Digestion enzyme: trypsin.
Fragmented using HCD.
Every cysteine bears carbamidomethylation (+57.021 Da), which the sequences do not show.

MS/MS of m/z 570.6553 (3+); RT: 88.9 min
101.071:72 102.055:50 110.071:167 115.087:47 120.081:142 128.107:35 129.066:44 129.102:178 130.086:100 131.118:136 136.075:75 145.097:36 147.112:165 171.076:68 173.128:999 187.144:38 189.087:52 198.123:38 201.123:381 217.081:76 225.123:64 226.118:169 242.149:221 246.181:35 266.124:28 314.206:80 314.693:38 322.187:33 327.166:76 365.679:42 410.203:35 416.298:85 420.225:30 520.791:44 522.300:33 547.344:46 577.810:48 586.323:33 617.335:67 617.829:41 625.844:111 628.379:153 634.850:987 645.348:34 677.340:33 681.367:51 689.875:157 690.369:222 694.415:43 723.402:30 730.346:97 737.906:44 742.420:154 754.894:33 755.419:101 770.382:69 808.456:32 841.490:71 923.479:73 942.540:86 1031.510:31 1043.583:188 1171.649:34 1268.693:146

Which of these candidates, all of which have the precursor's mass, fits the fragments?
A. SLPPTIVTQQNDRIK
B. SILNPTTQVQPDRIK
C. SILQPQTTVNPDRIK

C: SILQPQTTVNPDRIK.

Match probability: 99%
Peak identities: 101.071 (immonium Q), 129.102 (y1-H2O), 130.086 (y1-NH3), 147.112 (y1), 173.128 (a2), 198.123 (internal QP-CO), 201.123 (b2), 226.118 (internal QP), 242.149 (internal LQ), 314.206 (b3), 314.693 (y5++), 327.166 (internal PQT), 416.298 (y3), 522.300 (y9++), 577.810 (y10-NH3++), 586.323 (y10++), 625.844 (y11-H2O++), 628.379 (y5), 634.850 (y11++), 689.875 (y12-H2O++), 690.369 (y12-NH3++), 742.420 (y6), 755.419 (y13++), 841.490 (y7), 942.540 (y8), 1043.583 (y9), 1171.649 (y10), 1268.693 (y11)